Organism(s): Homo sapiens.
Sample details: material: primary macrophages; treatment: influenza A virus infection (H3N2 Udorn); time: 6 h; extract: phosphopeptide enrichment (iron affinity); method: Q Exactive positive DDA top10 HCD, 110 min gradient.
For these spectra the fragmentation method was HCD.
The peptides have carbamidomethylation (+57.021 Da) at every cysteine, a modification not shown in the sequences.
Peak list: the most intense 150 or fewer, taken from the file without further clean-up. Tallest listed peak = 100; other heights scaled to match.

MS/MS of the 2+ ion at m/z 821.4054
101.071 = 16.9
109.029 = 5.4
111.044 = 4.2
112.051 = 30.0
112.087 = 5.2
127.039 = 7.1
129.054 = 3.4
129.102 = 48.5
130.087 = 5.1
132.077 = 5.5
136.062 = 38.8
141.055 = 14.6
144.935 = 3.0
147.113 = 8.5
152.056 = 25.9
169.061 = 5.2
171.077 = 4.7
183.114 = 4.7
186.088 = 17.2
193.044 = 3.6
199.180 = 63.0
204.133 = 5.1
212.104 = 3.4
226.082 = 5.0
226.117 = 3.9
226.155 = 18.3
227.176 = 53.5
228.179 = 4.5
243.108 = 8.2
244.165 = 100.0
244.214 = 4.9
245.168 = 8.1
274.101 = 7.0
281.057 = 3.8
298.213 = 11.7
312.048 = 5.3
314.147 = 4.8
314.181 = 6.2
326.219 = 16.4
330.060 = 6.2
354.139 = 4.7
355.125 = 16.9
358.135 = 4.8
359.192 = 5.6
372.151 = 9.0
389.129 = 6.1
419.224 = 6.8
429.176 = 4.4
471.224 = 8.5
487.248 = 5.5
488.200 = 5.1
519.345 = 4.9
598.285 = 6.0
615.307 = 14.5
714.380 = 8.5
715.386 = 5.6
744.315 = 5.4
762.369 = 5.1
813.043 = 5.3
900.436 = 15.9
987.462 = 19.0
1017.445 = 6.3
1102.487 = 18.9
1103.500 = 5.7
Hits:
1) LLANQDSGEVQQDPK (99%)
Mods: none | Chemical formula: C68H112N20O27 | Theoretical neutral mass: 1640.8006 Da | Error: -2.6 ppm | Explained intensity: 63% | Bond coverage: 11 of 14 | From protein: Serine--tRNA ligase, mitochondrial (SARS2, Q9NP81) | Taxon: Homo sapiens | Precursor neutral mass: 1640.796 Da
Fragment annotation: 101.071 = imm Q, 129.102 = y1-H2O, 130.087 = y1-NH3, 147.113 = y1, 186.088 = int. AN, 199.180 = a2, 226.155 = y2-H2O, 227.176 = b2, 228.179 = b2 isotope, 243.108 = int. NQ, 244.165 = y2, 245.168 = y2 isotope, 274.101 = int. SGE, 298.213 = b3, 314.147 = int. ANQ, 358.135 = int. NQD, 359.192 = y3, 372.151 = int. QQD, 389.129 = int. DSGE, 487.248 = y4, 598.285 = y5-NH3, 615.307 = y5, 714.380 = y6, 715.386 = y6 isotope, 900.436 = y8, 987.462 = y9, 1102.487 = y10, 1103.500 = y10 isotope